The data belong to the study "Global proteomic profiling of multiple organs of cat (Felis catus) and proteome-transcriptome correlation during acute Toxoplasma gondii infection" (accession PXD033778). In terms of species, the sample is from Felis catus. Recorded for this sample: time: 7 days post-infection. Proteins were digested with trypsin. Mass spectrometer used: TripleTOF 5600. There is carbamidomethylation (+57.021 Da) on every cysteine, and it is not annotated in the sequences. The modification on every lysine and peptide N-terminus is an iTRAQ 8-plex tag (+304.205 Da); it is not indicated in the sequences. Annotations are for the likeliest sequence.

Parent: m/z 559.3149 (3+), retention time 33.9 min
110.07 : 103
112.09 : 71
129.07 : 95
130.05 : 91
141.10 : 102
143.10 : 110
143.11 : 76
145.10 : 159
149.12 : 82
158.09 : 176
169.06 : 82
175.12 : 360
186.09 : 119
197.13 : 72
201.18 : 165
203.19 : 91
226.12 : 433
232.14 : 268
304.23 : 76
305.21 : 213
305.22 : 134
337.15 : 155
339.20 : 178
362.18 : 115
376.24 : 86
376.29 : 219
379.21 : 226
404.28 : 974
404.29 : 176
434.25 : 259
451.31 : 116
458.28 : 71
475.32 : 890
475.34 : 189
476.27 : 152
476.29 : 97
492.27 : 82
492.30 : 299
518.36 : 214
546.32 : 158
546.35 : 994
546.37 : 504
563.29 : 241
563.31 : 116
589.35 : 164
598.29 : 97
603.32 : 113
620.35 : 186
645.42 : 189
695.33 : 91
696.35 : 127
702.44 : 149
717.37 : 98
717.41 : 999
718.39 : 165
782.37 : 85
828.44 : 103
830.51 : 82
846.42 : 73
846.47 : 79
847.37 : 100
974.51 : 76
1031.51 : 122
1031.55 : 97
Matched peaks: 175.12 (y1 +R), 232.14 (y2 +G), 379.21 (y3 +F), 492.30 (y4 +L), 620.35 (y5 +Q), 717.41 (y6 +P), 974.51 (y8 +QE), 404.28 (b1 +V), 475.32 (b2 +A), 546.35 (b3 +A), 645.42 (b4 +V), 702.44 (b5 +G), 830.51 (b6 +Q), 158.09 (y1-NH3), 362.18 (y3-NH3), 603.32 (y5-NH3), 828.44 (y7-H2O), 376.29 (a1), 518.36 (a3), 186.09 (int(GQ)), 226.12 (int(PQ)), 339.20 (int(PQL)), 112.09 (imm(R-NH3))
Top candidate: VAAVGQEPQLFGR
Est. probability: 0.99
Calculated mass: 1674.9360 Da | Matched intensity: 58% | Bonds covered: 12 of 12 | Organism: Felis catus